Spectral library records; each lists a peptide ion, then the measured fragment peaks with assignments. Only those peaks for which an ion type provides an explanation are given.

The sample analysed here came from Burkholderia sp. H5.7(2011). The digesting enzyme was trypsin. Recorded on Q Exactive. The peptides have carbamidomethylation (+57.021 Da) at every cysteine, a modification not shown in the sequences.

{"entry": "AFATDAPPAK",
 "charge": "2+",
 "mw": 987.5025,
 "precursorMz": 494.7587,
 "mz": [191.117,120.081,412.255,219.112,483.292,770.397,699.361,70.066,129.102,598.316,84.081,315.202,74.061,290.151,173.091,450.230,145.097,147.113],
 "intensity": [100,78,65,48,34,31,22,18,12,8,7,7,6,5,5,5,4,4],
 "ion": ["a2","F immonium","y4","b2","y5","y8","y7","P immonium","y1-H2O","y6","K-NH3 immonium","y3","T immonium","b3","internal-AT","y9-H2O++","internal-AT-CO","y1"]}
Match confidence: almost certain

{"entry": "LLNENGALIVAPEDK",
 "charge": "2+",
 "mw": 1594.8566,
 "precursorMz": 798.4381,
 "mz": [488.235,559.272,199.180,658.339,1012.561,262.140,227.176,884.511,1369.694,244.093,771.421,341.217,1126.591,342.128,129.102,147.113],
 "intensity": [100,65,48,37,33,32,17,17,16,15,14,11,11,10,9,8],
 "ion": ["y4","y5","a2","y6","y10","y2","b2","y8","y13","internal-NE","y7","b3","y11","internal-PED","y1-H2O","y1"]}
Match confidence: almost certain

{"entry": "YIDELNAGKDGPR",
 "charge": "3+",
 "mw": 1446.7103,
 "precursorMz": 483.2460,
 "mz": [136.076,249.160,329.194,245.077,217.082,629.338,814.418,700.376,175.119,358.161,444.220,464.254,797.393,228.134,407.711,586.291,229.117,927.503,277.155,158.093,572.313,357.178],
 "intensity": [100,46,37,31,14,13,13,12,9,9,8,5,5,5,5,4,4,3,3,3,2,2],
 "ion": ["Y immonium","a2","y3","internal-DE","internal-DE-CO","y6","y8","y7","y1","internal-IDE","y4","y9++","y8-NH3","internal-LN","y8++","y11++","internal-ID","y9","b2","y1-NH3","y5","internal-ELN"]}
Match confidence: almost certain